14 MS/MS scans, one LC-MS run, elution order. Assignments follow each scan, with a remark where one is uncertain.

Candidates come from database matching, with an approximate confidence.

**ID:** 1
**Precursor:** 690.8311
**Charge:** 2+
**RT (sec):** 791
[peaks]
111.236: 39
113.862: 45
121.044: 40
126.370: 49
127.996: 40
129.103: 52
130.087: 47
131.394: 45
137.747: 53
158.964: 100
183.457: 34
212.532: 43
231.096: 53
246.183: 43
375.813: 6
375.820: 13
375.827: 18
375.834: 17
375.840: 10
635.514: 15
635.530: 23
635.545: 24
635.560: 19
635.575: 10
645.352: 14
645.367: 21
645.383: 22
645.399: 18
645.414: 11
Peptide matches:
1) TEEGKESGSTEVK, 35%
Peaks accounted for: 246.18 y2; 231.10 b2; 129.10 y1-H2O; 130.09 y1-NH3

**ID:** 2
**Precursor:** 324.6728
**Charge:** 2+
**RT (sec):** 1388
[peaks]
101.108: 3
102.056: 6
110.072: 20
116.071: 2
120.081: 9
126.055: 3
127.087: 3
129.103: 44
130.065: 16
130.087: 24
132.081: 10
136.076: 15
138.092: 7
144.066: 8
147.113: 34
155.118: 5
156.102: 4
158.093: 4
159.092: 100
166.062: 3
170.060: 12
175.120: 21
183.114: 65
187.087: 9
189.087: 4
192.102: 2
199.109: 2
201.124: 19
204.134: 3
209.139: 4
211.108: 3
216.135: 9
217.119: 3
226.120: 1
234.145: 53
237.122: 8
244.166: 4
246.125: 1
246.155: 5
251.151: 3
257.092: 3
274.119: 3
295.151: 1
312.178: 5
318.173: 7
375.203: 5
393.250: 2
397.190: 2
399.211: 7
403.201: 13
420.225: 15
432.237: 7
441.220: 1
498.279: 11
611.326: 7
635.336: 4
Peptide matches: unidentified

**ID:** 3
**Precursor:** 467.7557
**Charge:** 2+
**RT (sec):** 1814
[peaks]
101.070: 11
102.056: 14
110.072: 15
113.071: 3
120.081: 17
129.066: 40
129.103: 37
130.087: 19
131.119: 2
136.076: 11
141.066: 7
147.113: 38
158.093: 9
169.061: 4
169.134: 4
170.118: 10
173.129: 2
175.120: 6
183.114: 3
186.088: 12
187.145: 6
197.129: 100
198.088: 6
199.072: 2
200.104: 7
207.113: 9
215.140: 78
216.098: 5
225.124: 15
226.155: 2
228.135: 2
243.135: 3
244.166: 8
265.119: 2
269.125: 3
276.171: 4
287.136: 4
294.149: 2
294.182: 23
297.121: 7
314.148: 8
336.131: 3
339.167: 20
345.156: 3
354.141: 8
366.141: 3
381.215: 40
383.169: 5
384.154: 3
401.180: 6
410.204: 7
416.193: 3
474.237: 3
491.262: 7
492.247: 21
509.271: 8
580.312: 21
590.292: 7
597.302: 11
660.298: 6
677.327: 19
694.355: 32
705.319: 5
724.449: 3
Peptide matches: no confident match

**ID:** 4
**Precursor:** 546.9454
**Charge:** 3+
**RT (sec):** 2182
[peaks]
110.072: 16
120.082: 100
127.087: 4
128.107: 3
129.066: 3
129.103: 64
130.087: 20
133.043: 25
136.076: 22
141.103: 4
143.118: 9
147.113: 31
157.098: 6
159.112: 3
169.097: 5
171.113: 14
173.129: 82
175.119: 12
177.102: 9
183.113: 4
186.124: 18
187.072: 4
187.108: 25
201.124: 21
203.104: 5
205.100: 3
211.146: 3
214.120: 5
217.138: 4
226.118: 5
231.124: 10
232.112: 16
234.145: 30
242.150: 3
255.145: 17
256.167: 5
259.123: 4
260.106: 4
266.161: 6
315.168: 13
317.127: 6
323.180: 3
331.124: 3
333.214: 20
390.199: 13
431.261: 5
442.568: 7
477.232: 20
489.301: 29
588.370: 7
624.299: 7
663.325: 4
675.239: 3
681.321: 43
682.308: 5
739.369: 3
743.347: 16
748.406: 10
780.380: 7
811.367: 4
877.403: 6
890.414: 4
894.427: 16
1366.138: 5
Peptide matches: none found
Some peaks fit a peptide that may have been co-isolated: SLNVGFSGGEK, charge 2, m/z 547.78; its peaks: 147.11 y1; 201.12 b2; 315.17 b3; 390.20 y4; 477.23 y5; 624.30 y6; 681.32 y7; 894.43 y9

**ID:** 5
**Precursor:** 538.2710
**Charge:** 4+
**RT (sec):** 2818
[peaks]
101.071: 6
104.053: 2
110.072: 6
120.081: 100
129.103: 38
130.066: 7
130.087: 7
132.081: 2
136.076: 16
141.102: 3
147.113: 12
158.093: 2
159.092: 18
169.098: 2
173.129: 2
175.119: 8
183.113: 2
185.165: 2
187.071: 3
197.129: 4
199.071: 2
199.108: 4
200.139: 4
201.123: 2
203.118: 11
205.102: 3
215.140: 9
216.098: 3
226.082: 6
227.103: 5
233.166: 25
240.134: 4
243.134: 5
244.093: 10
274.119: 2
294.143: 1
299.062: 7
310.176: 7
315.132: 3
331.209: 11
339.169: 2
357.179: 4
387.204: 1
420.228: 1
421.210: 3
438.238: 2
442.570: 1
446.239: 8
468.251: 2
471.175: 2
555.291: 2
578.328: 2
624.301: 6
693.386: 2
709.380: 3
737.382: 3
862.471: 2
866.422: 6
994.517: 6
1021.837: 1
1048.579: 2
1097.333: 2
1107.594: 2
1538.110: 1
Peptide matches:
1) ELNEKLHALPEEDWDGVR, 90%
Peaks accounted for: 175.12 y1; 331.21 y3; 446.24 y4; 243.13 b2; 357.18 b3; 468.25 b8++; 1048.58 b9; 158.09 y1-NH3; 339.17 b3-H2O; 215.14 a2; 110.07 imm(H); 159.09 imm(W)
Probable second peptide in the scan: FIENIKELGEQYK, charge 3, m/z 537.62; its peaks: 147.11 y1; 310.18 y2; 438.24 y3; 624.30 y5; 737.38 y6; 866.42 y7; 994.52 y8

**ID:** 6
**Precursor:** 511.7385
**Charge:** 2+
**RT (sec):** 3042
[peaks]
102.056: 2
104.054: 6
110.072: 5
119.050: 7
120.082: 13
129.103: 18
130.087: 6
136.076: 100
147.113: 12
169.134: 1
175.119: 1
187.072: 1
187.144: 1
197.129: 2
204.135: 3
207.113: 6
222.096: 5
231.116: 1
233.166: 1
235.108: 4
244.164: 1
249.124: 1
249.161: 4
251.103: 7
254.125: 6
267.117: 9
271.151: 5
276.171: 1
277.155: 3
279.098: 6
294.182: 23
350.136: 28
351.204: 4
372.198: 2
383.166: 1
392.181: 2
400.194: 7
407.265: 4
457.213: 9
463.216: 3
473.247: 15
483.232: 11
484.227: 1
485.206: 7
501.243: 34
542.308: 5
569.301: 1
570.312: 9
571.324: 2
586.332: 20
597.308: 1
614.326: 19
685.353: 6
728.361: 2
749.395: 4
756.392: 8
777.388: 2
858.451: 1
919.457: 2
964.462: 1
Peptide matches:
1) MYFTEFGK, 55%
Peaks accounted for: 147.11 y1; 204.14 y2; 351.20 y3; 728.36 y6; 129.10 y1-H2O; 130.09 y1-NH3; 463.22 y4-NH3; 267.12 a2; 102.06 imm(E); 104.05 imm(M); 120.08 imm(F); 136.08 imm(Y)
Probable second peptide in the scan: NRETIYADYIFK, charge 3, m/z 511.60; its peaks: 271.15 b2; 294.18 y2; 400.19 b3; 407.27 y3; 501.24 b4; 614.33 b5; 685.35 y5; 756.39 y6; 777.39 b6; 919.46 y7

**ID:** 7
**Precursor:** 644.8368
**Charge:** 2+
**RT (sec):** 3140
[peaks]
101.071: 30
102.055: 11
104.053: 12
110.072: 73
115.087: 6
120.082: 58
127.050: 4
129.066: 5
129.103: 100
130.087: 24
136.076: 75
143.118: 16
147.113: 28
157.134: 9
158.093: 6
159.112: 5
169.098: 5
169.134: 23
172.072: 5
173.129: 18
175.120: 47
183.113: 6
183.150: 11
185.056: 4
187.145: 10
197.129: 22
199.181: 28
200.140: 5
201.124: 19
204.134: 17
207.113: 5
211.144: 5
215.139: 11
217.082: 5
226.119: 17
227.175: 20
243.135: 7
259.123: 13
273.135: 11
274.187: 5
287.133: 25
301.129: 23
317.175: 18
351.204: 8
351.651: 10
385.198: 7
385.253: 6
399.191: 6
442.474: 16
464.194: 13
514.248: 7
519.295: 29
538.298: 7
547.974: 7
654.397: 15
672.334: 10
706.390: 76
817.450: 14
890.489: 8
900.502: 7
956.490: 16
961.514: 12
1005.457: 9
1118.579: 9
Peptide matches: unknown

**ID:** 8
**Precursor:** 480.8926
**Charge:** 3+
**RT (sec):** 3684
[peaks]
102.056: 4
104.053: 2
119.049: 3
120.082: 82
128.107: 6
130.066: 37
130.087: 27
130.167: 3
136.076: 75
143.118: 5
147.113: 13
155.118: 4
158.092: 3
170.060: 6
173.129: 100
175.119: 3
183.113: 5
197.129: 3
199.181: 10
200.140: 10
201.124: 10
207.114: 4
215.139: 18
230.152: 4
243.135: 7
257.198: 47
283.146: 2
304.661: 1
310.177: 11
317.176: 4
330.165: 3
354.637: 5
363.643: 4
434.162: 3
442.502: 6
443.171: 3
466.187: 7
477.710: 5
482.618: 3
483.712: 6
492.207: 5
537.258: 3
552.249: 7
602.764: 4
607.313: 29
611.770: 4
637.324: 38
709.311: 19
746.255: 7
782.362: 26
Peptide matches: unidentified

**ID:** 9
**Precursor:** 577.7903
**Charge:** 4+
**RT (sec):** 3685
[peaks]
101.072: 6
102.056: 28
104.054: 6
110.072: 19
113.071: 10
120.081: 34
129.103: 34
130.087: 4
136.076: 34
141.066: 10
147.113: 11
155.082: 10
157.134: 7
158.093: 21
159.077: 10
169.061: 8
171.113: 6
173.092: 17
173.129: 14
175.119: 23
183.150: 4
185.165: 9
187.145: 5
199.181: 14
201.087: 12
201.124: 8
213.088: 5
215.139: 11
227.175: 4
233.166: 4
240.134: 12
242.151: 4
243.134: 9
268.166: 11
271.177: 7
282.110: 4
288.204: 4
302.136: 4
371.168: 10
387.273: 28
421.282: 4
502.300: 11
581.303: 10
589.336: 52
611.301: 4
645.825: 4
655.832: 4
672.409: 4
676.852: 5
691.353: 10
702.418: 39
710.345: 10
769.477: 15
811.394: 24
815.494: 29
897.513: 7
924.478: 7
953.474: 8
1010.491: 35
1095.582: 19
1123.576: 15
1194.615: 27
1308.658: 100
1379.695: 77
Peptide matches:
1) NAEAEIEKIQEEITEYRDK, 90%
Peaks accounted for: 147.11 y1; 581.30 y4; 710.35 y5; 811.39 y6; 924.48 y7; 129.10 y1-H2O; 130.09 y1-NH3; 953.47 y15-NH3++; 169.06 b2-NH3; 158.09 a2; 101.07 imm(Q); 102.06 imm(E); 136.08 imm(Y)
Probable second peptide in the scan: IGAQHHTAHGLANALLISDVIR, charge 4, m/z 577.58; its peaks: 171.11 b2; 175.12 y1; 242.15 b3; 288.20 y2; 387.27 y3; 502.30 y4; 702.42 y6; 815.49 y7; 1010.49 b10; 1123.58 b11; 1194.62 b12; 1308.66 b13; 1379.70 b14

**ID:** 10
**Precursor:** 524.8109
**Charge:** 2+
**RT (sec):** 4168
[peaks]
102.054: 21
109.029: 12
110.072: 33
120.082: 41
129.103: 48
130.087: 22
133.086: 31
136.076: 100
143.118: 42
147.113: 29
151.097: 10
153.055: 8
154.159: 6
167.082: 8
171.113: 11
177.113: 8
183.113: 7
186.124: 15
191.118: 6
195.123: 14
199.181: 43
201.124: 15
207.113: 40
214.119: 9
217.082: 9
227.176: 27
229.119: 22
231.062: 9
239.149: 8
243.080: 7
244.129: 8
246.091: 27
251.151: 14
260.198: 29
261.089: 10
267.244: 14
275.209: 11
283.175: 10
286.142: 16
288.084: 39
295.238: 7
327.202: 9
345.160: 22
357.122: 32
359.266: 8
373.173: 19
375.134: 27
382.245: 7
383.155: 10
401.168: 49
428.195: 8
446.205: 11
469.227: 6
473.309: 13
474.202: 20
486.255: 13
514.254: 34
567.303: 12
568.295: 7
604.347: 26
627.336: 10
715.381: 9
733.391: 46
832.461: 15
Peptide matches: none found
Some peaks fit a peptide that may have been co-isolated: ILIDDGLVEMNVLK, charge 3, m/z 524.63; its peaks: 147.11 y1; 227.18 b2; 260.20 y2; 359.27 y3; 473.31 y4; 604.35 y5; 627.34 b6; 733.39 y6; 832.46 y7

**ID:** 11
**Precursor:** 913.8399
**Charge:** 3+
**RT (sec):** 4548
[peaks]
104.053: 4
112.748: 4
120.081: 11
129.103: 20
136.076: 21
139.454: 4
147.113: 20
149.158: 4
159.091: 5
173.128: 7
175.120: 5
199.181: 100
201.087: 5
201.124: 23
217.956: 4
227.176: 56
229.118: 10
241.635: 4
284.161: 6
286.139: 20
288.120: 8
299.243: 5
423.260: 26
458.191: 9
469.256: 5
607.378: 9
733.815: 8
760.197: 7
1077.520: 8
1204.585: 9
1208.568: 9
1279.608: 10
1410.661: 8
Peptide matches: unknown

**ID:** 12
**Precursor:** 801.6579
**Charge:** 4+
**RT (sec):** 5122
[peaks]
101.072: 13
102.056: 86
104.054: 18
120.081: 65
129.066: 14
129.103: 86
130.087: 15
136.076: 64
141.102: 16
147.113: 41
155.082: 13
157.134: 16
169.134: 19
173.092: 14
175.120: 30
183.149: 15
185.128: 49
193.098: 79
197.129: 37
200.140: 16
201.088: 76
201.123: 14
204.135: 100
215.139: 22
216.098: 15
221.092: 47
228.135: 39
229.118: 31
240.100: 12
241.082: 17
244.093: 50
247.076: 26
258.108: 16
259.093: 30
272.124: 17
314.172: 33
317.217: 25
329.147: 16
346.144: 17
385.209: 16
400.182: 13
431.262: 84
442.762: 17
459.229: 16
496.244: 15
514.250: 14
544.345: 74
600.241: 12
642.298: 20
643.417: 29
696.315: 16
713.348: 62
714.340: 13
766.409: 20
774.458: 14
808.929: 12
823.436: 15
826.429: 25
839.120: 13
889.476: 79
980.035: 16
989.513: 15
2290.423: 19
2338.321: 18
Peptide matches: unassigned
Some peaks fit a peptide that may have been co-isolated: LAEAEQAIADGAEEIDMVINIGK, charge 3, m/z 800.74; its peaks: 147.11 y1; 185.13 b2; 204.14 y2; 314.17 b3; 317.22 y3; 385.21 b4; 431.26 y4; 514.25 b5; 544.35 y5; 643.42 y6; 713.35 b7; 774.46 y7; 826.43 b8; 889.48 y8

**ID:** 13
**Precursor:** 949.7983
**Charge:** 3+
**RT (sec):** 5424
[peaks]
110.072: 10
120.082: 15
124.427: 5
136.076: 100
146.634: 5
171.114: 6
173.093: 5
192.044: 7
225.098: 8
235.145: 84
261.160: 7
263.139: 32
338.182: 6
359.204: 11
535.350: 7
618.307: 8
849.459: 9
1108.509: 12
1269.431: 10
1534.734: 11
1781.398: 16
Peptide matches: unidentified

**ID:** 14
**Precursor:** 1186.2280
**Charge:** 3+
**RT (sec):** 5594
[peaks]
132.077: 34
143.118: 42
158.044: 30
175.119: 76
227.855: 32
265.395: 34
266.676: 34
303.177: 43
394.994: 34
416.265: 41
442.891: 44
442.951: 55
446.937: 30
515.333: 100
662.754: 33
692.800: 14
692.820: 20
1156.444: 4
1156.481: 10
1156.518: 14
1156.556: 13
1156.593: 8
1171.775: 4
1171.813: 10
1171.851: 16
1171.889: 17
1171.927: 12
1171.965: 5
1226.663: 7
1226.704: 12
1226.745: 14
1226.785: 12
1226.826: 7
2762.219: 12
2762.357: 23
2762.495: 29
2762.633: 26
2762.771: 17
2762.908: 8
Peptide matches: unassigned

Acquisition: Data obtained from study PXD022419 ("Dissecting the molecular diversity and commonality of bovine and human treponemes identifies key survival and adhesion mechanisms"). Sample conditions: material: cell pellet. For digestion, trypsin was used. The instrument in this experiment was Q Exactive.